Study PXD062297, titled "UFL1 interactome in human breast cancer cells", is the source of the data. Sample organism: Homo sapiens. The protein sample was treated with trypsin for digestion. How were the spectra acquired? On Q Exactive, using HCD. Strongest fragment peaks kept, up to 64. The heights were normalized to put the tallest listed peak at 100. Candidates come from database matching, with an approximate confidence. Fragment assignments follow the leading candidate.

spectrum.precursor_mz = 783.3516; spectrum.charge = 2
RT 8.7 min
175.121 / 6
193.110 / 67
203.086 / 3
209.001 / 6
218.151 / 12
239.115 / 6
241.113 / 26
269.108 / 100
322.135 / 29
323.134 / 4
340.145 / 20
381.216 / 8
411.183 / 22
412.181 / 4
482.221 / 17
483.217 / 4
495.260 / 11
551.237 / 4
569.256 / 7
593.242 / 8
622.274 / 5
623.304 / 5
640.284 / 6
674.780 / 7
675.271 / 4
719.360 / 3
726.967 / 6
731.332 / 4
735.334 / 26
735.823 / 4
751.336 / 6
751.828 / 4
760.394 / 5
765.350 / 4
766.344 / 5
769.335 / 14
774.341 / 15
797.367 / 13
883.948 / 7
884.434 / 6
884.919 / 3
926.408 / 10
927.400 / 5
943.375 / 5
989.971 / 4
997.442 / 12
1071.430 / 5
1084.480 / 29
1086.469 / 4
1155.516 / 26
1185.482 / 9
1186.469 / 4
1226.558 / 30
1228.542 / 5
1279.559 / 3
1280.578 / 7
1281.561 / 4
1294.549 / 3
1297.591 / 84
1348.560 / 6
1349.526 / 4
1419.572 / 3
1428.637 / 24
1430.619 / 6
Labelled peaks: 203.086 internal-MA, 218.151 y2, 241.113 a2, 269.108 b2, 322.135 b3-H2O, 340.145 b3, 381.216 y3, 411.183 b4, 482.221 b5, 495.260 y4, 551.237 b6-H2O, 569.256 b6, 593.242 b11++, 622.274 b7-H2O, 640.284 b7, 674.780 b12++, 769.335 b8, 774.341 parent-H2O++, 797.367 y6, 926.408 y7, 943.375 b9, 997.442 y8, 1071.430 b10, 1084.480 y9, 1155.516 y10, 1185.482 b11, 1226.558 y11, 1280.578 y12-NH3, 1297.591 y12, 1348.560 b12, 1419.572 b13, 1428.637 y13
Assignment: HMAAASAEC(pam)QNYAK - 90%
Modified residues: propionamide on C9 | Molecular formula: C64H100N20O22S2 | Calculated mass: 1564.6762 Da | Error: +7.9 ppm | Backbone bonds with an ion: 13 of 13 | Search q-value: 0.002 | Species: Homo sapiens | Neutral mass: 1564.689 Da | Residues whose order the peaks leave open: none